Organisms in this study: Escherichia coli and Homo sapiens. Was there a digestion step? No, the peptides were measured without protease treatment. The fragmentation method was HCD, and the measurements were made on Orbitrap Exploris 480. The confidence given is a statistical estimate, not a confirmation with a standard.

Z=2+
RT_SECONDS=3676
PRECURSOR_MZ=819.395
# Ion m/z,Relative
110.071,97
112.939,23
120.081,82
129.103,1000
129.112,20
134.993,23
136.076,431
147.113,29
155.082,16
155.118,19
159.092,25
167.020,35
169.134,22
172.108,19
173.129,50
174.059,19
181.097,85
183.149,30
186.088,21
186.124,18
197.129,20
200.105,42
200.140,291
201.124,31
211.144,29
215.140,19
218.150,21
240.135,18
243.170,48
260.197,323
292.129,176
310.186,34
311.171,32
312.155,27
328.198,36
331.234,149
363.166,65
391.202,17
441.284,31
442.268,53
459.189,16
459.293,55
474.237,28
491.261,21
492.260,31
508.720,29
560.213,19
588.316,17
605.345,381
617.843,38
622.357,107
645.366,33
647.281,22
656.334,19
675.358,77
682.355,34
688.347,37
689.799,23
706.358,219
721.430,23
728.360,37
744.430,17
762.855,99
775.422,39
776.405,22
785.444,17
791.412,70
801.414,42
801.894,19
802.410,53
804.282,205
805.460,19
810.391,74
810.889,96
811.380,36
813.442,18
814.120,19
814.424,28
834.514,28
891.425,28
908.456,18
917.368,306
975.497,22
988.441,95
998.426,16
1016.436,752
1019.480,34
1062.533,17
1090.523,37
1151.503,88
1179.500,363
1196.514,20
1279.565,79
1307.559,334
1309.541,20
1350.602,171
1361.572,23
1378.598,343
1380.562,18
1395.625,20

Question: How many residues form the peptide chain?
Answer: The peptide is 13 residues long.

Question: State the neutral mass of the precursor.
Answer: The value is 1636.775 Da, the product of (m/z − 1.00728) and 2.

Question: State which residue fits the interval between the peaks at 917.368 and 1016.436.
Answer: Gap of 99.068 observed, consistent with residue mass 99.068 for valine (V).

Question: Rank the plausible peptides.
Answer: (ac)-MDDREDLVYQAKL
Certainty: 99%

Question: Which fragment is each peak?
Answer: 260.197 y2 | 331.234 y3 | 459.293 y4 | 622.357 y5 | 721.430 y6 | 834.514 y7 | 617.843 y10 2+ | 675.358 y11 2+ | 174.059 b1 | 560.213 b4 | 804.282 b6 | 917.368 b7 | 459.189 b7 2+ | 1016.436 b8 | 508.720 b8 2+ | 1179.500 b9 | 1307.559 b10 | 1378.598 b11 | 689.799 b11 2+ | 243.170 y2-NH3 | 441.284 y4-H2O | 442.268 y4-NH3 | 998.426 b8-H2O | 1361.572 b11-NH3 | 988.441 a8 | 1151.503 a9 | 1279.565 a10 | 1350.602 a11 | 810.391 precursor-H2O 2+ | 810.889 precursor-NH3 2+ | 172.108 QA-CO internal | 200.105 QA internal | 200.140 AK internal | 292.129 YQ internal | 328.198 QAK internal | 363.166 YQA internal | 491.261 YQAK internal | 136.076 Y immonium